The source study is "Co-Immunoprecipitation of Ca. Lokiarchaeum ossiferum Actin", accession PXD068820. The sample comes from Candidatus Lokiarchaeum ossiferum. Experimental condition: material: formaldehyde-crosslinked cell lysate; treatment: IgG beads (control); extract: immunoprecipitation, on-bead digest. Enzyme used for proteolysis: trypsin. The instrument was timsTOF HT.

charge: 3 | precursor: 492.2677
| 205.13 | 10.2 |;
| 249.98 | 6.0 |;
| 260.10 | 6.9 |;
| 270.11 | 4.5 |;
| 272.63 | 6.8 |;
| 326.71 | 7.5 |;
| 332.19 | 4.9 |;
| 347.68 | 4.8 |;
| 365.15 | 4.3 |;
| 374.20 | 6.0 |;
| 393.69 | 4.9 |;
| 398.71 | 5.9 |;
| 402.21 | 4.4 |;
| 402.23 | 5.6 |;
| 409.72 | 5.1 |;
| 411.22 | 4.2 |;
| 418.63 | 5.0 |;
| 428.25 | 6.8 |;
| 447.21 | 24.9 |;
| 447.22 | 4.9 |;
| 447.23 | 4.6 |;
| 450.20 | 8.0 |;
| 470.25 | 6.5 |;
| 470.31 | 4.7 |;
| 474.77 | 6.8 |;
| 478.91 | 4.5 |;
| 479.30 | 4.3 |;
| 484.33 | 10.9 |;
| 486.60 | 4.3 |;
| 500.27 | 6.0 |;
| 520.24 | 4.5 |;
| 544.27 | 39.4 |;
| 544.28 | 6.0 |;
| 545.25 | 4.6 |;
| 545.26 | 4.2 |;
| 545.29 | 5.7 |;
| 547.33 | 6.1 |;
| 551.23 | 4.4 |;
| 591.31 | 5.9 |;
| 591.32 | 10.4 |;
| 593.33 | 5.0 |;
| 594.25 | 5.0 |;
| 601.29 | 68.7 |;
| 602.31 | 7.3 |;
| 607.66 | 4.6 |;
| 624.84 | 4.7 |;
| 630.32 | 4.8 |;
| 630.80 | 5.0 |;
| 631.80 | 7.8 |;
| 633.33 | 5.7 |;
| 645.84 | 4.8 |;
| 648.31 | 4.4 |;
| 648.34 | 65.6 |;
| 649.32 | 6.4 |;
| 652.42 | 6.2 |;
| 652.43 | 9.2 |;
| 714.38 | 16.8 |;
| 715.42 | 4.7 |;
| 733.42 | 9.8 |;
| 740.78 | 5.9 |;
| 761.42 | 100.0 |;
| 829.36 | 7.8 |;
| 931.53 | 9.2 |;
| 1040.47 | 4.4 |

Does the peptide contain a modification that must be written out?
Modified: yes (deamidation on N11).

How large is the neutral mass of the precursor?
(m/z − 1.00728) × 3 = 1473.781 Da.

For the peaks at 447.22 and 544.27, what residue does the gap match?
Spacing 97.05 -> proline (P), residue mass 97.05.

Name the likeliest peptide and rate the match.
KGEIYGLLGPN[+0.9840]GAGK 95%

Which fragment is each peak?
* 761.42 = b7
* 601.29 = y7
* 648.34 = b6
* 544.27 = y6
* 714.38 = y8
* 591.32 = b5
* 733.42 = a7
* 931.53 = b9
* 428.25 = b4
* 332.19 = y4
* 447.22 = y5
* 630.32 = b6-H2O
* 270.11 = int GPN[+0.9840]
* 411.22 = b4-NH3

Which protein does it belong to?
Trehalose/maltose import ATP-binding protein MalK (NEF87_000752, A0ABY6HQ13), residues 32 to 46 (shared; other genes: 1).

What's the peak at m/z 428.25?
Assignment for m/z 428.25: b4, i.e. the first 4 residues (KGEI), charge 1+.

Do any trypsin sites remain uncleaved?
n = 1; after K1.

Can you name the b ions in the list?
b4, b5, b6, b7 and b9.